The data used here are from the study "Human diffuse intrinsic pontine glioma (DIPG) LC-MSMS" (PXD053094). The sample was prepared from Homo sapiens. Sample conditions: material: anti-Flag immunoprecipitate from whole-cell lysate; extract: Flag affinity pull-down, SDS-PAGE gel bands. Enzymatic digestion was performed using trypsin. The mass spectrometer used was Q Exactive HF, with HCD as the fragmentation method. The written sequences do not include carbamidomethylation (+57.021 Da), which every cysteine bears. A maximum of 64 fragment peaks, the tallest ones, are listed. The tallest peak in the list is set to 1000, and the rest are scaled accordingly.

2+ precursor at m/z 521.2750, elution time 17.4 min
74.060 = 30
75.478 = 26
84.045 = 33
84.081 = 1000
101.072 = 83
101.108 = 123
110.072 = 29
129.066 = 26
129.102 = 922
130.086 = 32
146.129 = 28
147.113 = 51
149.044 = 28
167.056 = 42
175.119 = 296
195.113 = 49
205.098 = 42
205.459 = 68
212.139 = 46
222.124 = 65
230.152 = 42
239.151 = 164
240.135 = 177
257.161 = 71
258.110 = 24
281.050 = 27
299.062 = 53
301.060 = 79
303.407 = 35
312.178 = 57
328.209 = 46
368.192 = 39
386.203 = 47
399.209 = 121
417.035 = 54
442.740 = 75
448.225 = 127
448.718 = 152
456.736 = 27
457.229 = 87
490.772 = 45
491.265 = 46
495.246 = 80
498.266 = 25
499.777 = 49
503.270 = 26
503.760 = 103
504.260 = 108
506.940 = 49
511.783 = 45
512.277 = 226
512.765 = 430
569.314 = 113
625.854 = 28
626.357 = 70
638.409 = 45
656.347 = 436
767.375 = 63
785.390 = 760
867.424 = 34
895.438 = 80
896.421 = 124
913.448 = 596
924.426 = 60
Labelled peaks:
mz,ion
175.119,y1
312.178,y2
399.209,y3
569.314,y5
656.347,y6
785.390,y7
913.448,y8
457.229,y8^2+
257.161,b2
386.203,b3
867.424,b8
767.375,y7-H2O
895.438,y8-H2O
896.421,y8-NH3
448.225,y8-H2O^2+
448.718,y8-NH3^2+
239.151,b2-H2O
240.135,b2-NH3
368.192,b3-H2O
101.108,a1
512.765,precursor-NH3^2+
258.110,internal-QE
84.045,imm. E-H2O
84.081,imm. K-NH3
101.072,imm. Q
110.072,imm. H
Sequences that fit: {"KQESGISHR": "firm, 99%"}
Modifications: none | Chemical formula: C42H72N16O15 | Calculated monoisotopic mass: 1040.5363 Da | Share of listed intensity explained: 65% | Backbone bonds with an ion: 7 of 8 | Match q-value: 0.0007 | Protein match: Regulator of nonsense transcripts 3B (UPF3B, Q9BZI7) | Protein positions: 469-477 | Species: Homo sapiens | Observed mass: 1040.535 Da | Order not fixed by the main ion series: G5-I6